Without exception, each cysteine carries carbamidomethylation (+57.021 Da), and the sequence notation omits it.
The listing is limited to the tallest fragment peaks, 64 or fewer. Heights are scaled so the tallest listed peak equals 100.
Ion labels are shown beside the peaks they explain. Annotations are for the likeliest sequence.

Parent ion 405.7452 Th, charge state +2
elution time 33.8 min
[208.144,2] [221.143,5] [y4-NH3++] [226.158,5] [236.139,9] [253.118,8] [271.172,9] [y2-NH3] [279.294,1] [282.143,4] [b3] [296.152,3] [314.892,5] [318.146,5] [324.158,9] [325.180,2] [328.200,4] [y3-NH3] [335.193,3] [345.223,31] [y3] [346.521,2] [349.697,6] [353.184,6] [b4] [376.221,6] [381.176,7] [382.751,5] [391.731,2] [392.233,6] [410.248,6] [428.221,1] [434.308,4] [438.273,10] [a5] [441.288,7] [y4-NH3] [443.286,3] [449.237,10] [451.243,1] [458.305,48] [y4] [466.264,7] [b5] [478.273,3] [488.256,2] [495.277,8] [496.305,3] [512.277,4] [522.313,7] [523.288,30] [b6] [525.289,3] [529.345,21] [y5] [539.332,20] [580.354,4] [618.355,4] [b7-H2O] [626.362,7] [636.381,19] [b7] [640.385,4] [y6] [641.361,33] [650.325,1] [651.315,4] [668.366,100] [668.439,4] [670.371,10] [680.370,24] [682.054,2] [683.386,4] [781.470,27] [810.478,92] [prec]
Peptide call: GLE(-h2o)ALGLR (confidence 0.50)
Measured neutral mass: 809.476 Da

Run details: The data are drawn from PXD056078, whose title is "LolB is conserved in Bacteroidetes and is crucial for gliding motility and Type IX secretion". The analysed material came from Flavobacterium johnsoniae. Peptides were produced with trypsin as the protease. Acquisition instrument: timsTOF Pro.